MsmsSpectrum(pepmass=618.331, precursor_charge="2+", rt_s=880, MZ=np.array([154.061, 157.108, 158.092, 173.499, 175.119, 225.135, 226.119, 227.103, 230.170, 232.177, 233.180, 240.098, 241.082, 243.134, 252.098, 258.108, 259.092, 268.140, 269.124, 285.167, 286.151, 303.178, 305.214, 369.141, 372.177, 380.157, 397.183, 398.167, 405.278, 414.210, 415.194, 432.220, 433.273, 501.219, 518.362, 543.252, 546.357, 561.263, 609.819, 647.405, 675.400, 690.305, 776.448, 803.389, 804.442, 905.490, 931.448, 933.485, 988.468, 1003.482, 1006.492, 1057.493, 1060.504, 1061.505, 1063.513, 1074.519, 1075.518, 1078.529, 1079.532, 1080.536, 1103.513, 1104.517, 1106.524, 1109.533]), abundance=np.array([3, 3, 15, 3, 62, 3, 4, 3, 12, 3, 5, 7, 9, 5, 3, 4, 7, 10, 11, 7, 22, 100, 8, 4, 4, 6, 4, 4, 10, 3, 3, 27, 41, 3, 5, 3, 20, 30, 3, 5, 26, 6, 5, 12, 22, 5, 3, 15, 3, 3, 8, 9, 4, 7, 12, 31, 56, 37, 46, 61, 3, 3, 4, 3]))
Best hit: (tmtpro)-QLEEEQR (confidence 0.99)
Molecular formula: C45[13C]7H87N13[15N]2O19 | Monoisotopic mass: 1234.6478 Da | Neutral mass: 1234.647 Da
Peaks accounted for:
* 175.119 = y1 +R
* 303.178 = y2 +Q
* 432.220 = y3 +E
* 561.263 = y4 +E
* 690.305 = y5 +E
* 803.389 = y6 +L
* 433.273 = b1 +(tmtpro)-Q
* 546.357 = b2 +L
* 675.400 = b3 +E
* 804.442 = b4 +E
* 933.485 = b5 +E
* 157.108 = y1-H2O
* 158.092 = y1-NH3
* 285.167 = y2-H2O
* 286.151 = y2-NH3
* 414.210 = y3-H2O
* 415.194 = y3-NH3
* 543.252 = y4-H2O
* 405.278 = a1
* 518.362 = a2
* 647.405 = a3
* 776.448 = a4
* 905.490 = a5
* 609.819 = p-NH3^2
* 240.098 = int EQ-H2O
* 241.082 = int EE-H2O
* 243.134 = int LE
* 258.108 = int EQ
* 259.092 = int EE
* 372.177 = int LEE
* 501.219 = int LEEE
* 305.214 = tag ion

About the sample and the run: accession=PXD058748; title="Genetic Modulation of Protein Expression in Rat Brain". The analysed material came from Rattus norvegicus. Experimental condition: material: whole brain. The digesting enzyme was trypsin. Instrument: Orbitrap Fusion, HCD.